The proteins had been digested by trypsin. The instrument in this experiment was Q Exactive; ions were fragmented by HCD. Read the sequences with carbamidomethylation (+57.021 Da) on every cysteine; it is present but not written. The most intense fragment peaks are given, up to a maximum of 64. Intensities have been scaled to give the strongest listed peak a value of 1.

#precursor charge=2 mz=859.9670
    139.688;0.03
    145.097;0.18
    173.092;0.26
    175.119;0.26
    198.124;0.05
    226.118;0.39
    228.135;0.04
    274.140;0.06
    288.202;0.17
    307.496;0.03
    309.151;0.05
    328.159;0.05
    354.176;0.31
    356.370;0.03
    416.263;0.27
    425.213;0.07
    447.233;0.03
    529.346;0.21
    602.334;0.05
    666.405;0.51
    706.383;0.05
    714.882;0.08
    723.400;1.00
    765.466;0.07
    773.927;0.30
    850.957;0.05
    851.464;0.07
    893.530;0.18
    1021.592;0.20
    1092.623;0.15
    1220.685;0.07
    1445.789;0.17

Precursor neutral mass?
The expression (m/z − 1.00728) × 2 evaluates to 1717.919 Da.

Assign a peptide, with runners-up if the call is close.
TATPQQAQQVHLQLR, 0.99

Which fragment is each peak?
| m/z | ion |
|---|---|
| 175.12 | y1 |
| 288.20 | y2 |
| 416.26 | y3 |
| 529.35 | y4 |
| 666.41 | y5 |
| 765.47 | y6 |
| 893.53 | y7 |
| 1021.59 | y8 |
| 1092.62 | y9 |
| 1220.69 | y10 |
| 1445.79 | y12 |
| 723.40 | y12++ |
| 773.93 | y13++ |
| 173.09 | b2 |
| 274.14 | b3 |
| 602.33 | y10-NH3++ |
| 714.88 | y12-NH3++ |
| 145.10 | a2 |
| 850.96 | prec-H2O++ |
| 851.46 | prec-NH3++ |
| 198.12 | internal-PQ-CO |
| 226.12 | internal-PQ |
| 228.14 | internal-QV |
| 328.16 | internal-QQA |
| 354.18 | internal-PQQ |
| 425.21 | internal-PQQA |